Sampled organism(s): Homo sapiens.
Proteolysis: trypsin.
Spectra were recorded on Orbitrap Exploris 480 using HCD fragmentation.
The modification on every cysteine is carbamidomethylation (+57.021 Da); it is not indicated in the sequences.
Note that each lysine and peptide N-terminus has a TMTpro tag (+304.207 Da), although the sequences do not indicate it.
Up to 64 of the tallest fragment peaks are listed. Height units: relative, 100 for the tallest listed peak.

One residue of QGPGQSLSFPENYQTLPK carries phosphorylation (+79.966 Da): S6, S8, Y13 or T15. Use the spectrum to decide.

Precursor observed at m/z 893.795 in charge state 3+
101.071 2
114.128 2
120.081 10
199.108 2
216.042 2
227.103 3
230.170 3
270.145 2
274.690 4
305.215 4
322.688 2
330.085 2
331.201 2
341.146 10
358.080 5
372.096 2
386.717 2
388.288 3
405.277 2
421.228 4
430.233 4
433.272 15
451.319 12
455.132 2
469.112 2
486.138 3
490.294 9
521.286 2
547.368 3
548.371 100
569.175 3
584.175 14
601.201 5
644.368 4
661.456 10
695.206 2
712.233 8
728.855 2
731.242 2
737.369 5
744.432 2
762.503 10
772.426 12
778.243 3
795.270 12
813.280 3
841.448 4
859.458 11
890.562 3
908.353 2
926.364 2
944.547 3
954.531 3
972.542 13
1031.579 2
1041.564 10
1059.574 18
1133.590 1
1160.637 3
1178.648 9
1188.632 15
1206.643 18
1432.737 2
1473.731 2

Ion(s) y4 at 762.503 and y5 at 890.562: match for Y13, no match for T15. Looking at y9++ at 737.369, b8 at 1059.574 and b9 at 1206.643, the match is with Y13, not with S8. The site that agrees with b7 at 972.542, b8 at 1059.574 and b9 at 1206.643 is Y13 and not S6. The modification is on Y13: QGPGQSLSFPENY(ph)QTLPK.

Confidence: 99%
Marked peaks:
- immonium Q, 101.07
- immonium F, 120.08
- internal-PE-CO, 199.11
- immonium Y(ph), 216.04
- internal-PE, 227.10
- y2++, 274.69
- tag ion, 305.22
- internal-NY(ph)-CO, 330.09
- internal-PEN, 341.15
- internal-NY(ph), 358.08
- internal-Y(ph)Q, 372.10
- a1, 405.28
- b1, 433.27
- y1, 451.32
- internal-NY(ph)Q, 486.14
- b2, 490.29
- y2, 548.37
- internal-PENY(ph), 584.18
- b4, 644.37
- y3, 661.46
- internal-PENY(ph)Q, 712.23
- y9-NH3++, 728.86
- y9++, 737.37
- a5, 744.43
- y4, 762.50
- b5, 772.43
- internal-PENY(ph)QT, 813.28
- b6-H2O, 841.45
- b6, 859.46
- y5, 890.56
- a7, 944.55
- b7-H2O, 954.53
- b7, 972.54
- a8, 1031.58
- b8-H2O, 1041.56
- b8, 1059.57
- y6, 1133.59
- a9, 1178.65
- b9-H2O, 1188.63
- b9, 1206.64
- b11, 1432.74
- y9, 1473.73